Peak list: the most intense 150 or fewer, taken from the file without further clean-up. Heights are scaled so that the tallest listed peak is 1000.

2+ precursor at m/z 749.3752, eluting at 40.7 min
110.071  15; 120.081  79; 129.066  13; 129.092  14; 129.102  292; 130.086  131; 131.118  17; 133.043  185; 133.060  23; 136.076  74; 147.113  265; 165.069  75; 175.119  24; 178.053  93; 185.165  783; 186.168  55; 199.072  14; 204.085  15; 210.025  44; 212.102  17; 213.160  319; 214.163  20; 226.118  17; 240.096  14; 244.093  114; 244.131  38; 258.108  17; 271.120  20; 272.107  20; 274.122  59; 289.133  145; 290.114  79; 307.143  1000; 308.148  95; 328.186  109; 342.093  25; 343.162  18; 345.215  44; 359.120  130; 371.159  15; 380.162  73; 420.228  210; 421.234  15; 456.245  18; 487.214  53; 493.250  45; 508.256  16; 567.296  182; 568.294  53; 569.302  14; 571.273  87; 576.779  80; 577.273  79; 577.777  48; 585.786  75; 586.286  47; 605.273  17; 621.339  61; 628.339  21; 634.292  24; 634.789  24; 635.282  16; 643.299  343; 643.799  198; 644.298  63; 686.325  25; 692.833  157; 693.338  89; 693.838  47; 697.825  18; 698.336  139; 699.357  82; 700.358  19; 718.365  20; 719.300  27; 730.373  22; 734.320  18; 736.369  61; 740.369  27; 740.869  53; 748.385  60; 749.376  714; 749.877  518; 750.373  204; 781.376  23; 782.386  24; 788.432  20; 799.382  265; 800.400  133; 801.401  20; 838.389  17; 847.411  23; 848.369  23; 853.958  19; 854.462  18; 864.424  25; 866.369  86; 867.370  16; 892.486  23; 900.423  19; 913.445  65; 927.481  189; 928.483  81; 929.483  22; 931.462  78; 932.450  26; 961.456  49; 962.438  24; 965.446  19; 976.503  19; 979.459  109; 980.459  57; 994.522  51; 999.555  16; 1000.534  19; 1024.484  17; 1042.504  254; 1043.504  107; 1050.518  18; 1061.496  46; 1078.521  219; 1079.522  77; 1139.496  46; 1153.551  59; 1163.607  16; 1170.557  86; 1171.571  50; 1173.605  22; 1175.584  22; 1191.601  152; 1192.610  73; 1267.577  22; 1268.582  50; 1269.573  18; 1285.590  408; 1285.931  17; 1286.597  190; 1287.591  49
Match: LVDQDKTMFIC[Carbamidomethyl]K
Assignment confidence: 0.99
Mods: carbamidomethylation on C11
Chemical formula: C65H108N16O20S2
Error: -0.6 ppm
Source protein: Complement factor I (CFI, P05156)
Position in protein: 131-142
Order not shown by the fragments: none
Explained peaks: 120.081 [imm F], 129.102 [y1-H2O], 130.086 [y1-NH3], 133.043 [imm C(cam)], 147.113 [y1], 185.165 [a2], 186.168 [a2 13C], 213.160 [b2], 214.163 [b2 13C], 244.093 [int(DQ)], 244.131 [int(DK)], 274.122 [int(IC[Carbamidomethyl])], 289.133 [y2-H2O], 290.114 [y2-NH3], 307.143 [y2], 308.148 [y2 13C], 328.186 [b3], 343.162 [int(VDQ)], 359.120 [int(DQD)], 380.162 [int(TMF)], 420.228 [y3], 421.234 [y3 13C], 456.245 [b4], 487.214 [int(DQDK)], 493.250 [int(TMFI)], 508.256 [int(KTMF)], 567.296 [y4], 568.294 [y4 13C], 569.302 [y4 13C2], 571.273 [b5], 576.779 [y9-H2O++], 577.273 [y9-NH3++], 577.777 [y9-NH3++ 13C], 585.786 [y9++], 586.286 [y9++ 13C], 634.292 [y10-H2O++], 634.789 [y10-NH3++], 643.299 [y10++], 643.799 [y10++ 13C], 644.298 [y10++ 13C2], 692.833 [y11++], 693.338 [y11++ 13C], 693.838 [y11++ 13C2], 698.336 [y5], 740.369 [precursor-H2O++], 749.376 [precursor++], 749.877 [precursor++ 13C], 750.373 [precursor++ 13C2], 781.376 [y6-H2O], 799.382 [y6], 913.445 [b8-H2O], 927.481 [y7], 928.483 [y7 13C], 929.483 [y7 13C2], 931.462 [b8], 1042.504 [y8], 1043.504 [y8 13C], 1061.496 [b9-NH3], 1078.521 [b9], 1079.522 [b9 13C], 1163.607 [a10], 1170.557 [y9], 1171.571 [y9 13C], 1173.605 [b10-H2O], 1191.601 [b10], 1192.610 [b10 13C], 1267.577 [y10-H2O], 1285.590 [y10], 1286.597 [y10 13C], 1287.591 [y10 13C2]

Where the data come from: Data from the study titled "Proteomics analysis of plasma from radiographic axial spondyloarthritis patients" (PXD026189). The material is from Homo sapiens. Conditions of this sample: material: depleted plasma; time: baseline; treatment: none (pre-treatment); clinical group: axial spondyloarthritis, responder. enzyme=trypsin. Tandem mass spectra were obtained on Q Exactive HF.